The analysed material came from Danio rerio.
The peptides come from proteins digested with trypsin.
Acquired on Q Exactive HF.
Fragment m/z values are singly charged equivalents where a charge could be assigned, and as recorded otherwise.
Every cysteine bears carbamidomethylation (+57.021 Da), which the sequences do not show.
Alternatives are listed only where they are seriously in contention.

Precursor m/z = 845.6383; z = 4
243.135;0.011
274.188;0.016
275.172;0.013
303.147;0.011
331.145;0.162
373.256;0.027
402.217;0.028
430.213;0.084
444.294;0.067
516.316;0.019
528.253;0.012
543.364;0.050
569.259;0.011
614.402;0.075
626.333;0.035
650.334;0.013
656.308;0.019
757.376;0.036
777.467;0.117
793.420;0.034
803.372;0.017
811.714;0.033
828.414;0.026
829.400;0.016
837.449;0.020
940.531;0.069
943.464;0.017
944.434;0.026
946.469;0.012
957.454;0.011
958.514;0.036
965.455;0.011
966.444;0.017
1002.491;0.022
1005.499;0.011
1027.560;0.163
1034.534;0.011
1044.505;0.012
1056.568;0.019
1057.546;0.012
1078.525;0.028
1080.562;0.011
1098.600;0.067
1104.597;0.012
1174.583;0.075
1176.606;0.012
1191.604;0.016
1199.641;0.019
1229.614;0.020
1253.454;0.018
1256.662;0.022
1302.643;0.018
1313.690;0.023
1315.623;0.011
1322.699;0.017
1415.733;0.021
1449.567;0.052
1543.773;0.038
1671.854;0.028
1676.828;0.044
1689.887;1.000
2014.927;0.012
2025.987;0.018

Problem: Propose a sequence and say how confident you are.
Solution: CGLVPVMAEQSNSQSCSSGSGGTASYYAVAVVR
Estimated confidence: very strong

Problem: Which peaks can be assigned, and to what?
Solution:
274.19,y2
303.15,a3
331.15,b3
373.26,y3
402.22,a4
430.21,b4
444.29,y4
528.25,PVMAE internal
543.36,y5
614.40,y6
626.33,b6
656.31,PVMAEQ internal
757.38,b7
777.47,y7
828.41,b8
940.53,y8
957.45,b9
1027.56,y9
1098.60,y10
1199.64,y11
1256.66,y12
1313.69,y13

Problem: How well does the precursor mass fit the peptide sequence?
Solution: With a calculated m/z of 845.6392, the error comes to -1.1 ppm.

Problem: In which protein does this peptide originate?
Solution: Serotransferrin (tfa, B8JL43), residues 395 to 427.

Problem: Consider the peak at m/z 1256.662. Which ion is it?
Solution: Peak at m/z 1256.662, assigned y12: the last 12 residues (GTASYYAVAVVR), charge 1+.